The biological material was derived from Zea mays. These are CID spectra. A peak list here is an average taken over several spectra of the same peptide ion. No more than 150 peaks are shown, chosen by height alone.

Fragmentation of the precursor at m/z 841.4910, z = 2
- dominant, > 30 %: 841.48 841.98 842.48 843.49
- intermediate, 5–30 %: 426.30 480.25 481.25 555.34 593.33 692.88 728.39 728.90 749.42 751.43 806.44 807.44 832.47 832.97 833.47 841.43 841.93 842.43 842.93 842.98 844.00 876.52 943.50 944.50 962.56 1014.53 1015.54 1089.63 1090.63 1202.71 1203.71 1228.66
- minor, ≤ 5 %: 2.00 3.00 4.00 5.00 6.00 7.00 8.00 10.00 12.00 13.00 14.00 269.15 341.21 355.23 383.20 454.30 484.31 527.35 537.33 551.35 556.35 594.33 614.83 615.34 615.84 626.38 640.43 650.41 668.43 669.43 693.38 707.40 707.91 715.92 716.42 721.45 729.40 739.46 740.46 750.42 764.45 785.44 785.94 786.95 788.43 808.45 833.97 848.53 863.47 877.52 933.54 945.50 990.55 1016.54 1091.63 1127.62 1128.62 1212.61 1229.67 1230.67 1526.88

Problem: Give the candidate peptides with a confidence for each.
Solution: LLAGVTIAHGGVLPNIH
Confidence: 0.99
Not ruled out: none close

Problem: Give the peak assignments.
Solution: 269.15 (y2); 341.21 (int LAGV); 355.23 (b4); 383.20 (y3); 426.30 (a5); 454.30 (b5); 480.25 (y4); 481.25 (y4+i); 527.35 (a6); 537.33 (b6-H2O); 555.34 (b6); 556.35 (b6+i); 593.33 (y5); 594.33 (y5+i); 614.83 (y12^2); 615.34 (y12^2+i); 615.84 (y12^2+2i); 640.43 (a7); 650.41 (b7-H2O); 668.43 (b7); 669.43 (b7+i); 692.88 (y14^2); 693.38 (y14^2+i); 707.40 (b15^2); 707.91 (b15^2+i); 721.45 (b8-H2O); 728.39 (y15^2); 728.90 (y15^2+i); 729.40 (y15^2+2i); 739.46 (b8); 740.46 (b8+i); 749.42 (y7); 750.42 (y7+i); 806.44 (y8); 807.44 (y8+i); 808.45 (y8+2i); 832.47 (parent-H2O^2); 832.97 (parent-NH3^2); 833.47 (parent-NH3^2+i); 833.97 (parent-NH3^2+2i); 841.48 (parent^2); 841.98 (parent^2+i); 842.48 (parent^2+2i); 842.98 (parent^2+3i); 848.53 (a9); 876.52 (b9); 877.52 (b9+i); 933.54 (b10); 943.50 (y9); 944.50 (y9+i); 945.50 (y9+2i); 962.56 (a11); 990.55 (b11); 1014.53 (y10); 1015.54 (y10+i); 1016.54 (y10+2i); 1089.63 (b12); 1090.63 (b12+i); 1091.63 (b12+2i); 1127.62 (y11); 1128.62 (y11+i); 1202.71 (b13); 1203.71 (b13+i); 1228.66 (y12); 1229.67 (y12+i); 1230.67 (y12+2i); 1526.88 (b16)

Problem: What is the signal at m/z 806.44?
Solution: mz=806.44; ion=y8; description=the last 8 residues (GGVLPNIH), charge 1+

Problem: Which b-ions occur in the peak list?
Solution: b4, b5, b6, b7, b8, b9, b10, b11, b12, b13, b15 and b16.